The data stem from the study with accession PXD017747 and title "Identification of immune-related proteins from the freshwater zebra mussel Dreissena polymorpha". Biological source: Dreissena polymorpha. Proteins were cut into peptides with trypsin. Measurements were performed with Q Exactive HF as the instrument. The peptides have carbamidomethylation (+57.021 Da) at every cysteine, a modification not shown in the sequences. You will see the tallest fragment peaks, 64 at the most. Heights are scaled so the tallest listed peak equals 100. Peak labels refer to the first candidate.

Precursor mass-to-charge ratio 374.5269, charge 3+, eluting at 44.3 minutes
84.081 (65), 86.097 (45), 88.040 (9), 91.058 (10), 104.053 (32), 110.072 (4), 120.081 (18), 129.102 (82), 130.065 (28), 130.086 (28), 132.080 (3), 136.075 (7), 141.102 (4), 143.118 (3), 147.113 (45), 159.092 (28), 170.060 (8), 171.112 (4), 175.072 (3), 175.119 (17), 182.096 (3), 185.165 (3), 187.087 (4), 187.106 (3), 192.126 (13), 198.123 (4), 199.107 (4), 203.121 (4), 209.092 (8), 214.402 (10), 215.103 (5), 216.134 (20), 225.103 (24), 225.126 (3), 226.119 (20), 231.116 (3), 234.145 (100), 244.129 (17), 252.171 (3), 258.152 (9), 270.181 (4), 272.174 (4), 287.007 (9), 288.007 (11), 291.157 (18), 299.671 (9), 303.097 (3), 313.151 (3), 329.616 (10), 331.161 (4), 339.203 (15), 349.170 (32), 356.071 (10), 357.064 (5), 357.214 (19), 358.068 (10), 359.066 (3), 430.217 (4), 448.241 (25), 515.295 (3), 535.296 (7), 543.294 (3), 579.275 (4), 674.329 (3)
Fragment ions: 147.113 -> y1, 234.145 -> y2, 349.170 -> y3, 448.241 -> y4, 579.275 -> y5, 244.129 -> b2, 357.214 -> b3, 543.294 -> b4, 674.329 -> b5, 129.102 -> y1-18, 130.086 -> y1-17, 331.161 -> y3-18, 226.119 -> b2-18, 339.203 -> b3-18, 88.040 -> a1, 216.134 -> a2, 515.295 -> a4, 187.106 -> VD-28 internal, 203.121 -> MV-28 internal, 215.103 -> VD internal, 231.116 -> MV internal, 84.081 -> K-17 immonium, 86.097 -> L/I immonium, 104.053 -> M immonium, 159.092 -> W immonium
Rank 1: DKIWMVDSK (almost certain)
Precursor mass error: +0.2 ppm
Intensity explained: 67%
Cleavages seen: 7 of 8
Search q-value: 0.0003
Protein's organism: Dreissena polymorpha
Residues the ladder does not order: D1-K2